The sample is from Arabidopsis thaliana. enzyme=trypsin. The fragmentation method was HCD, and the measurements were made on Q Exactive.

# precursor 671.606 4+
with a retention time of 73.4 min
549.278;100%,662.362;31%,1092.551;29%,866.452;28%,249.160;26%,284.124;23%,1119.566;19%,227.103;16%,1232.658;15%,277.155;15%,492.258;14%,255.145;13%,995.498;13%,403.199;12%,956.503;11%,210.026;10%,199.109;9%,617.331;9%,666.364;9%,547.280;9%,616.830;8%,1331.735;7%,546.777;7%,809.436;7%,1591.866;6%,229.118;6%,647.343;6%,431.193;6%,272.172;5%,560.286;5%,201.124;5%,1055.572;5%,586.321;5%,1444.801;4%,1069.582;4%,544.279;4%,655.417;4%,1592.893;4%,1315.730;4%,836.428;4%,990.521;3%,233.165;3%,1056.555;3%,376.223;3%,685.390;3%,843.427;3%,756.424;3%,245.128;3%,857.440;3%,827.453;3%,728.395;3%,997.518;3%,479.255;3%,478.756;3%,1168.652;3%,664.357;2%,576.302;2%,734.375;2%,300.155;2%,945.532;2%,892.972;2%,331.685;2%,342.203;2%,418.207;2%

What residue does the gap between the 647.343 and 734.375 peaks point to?
That is a gap of 87.032, so it matches serine (S) (residue mass 87.032).

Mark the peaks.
[(272.172, "y2 +PR"), (492.258, "y4 +GY"), (549.278, "y5 +G"), (662.362, "y6 +I"), (331.685, "y6²⁺"), (809.436, "y7 +F"), (866.452, "y8 +G"), (995.498, "y9 +E"), (1092.551, "y10 +P"), (546.777, "y10²⁺"), (277.155, "b2 +YI"), (376.223, "b3 +V"), (576.302, "b5 +EA"), (647.343, "b6 +A"), (734.375, "b7 +S"), (990.521, "b10 +KGA"), (1119.566, "b11 +E"), (560.286, "b11²⁺"), (1232.658, "b12 +L"), (616.830, "b12²⁺"), (1331.735, "b13 +V"), (666.364, "b13²⁺"), (1444.801, "b14 +L"), (1591.866, "b15 +F"), (255.145, "y2-NH3"), (418.207, "y3-NH3"), (249.160, "a2"), (199.109, "int. PE-CO"), (201.124, "int. VE-CO"), (227.103, "int. PE"), (229.118, "int. VE"), (245.128, "int. FP"), (284.124, "int. PEG"), (300.155, "int. VEA"), (342.203, "int. IVE"), (431.193, "int. FPEG"), (544.279, "int. PEGFI"), (547.280, "y10²⁺ 13C"), (617.331, "b12²⁺ 13C")]

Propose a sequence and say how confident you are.
YIVEAASKGAELVLFPEGFIGGYPR
ID confidence: very strong

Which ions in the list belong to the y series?
y2, y4, y5, y6, y7, y8, y9 and y10.

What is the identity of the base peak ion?
The peak at m/z 549.278 is y5: the last 5 residues (GGYPR), charge 1+.

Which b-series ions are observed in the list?
b2, b3, b5, b6, b7, b10, b11, b12, b13, b14 and b15.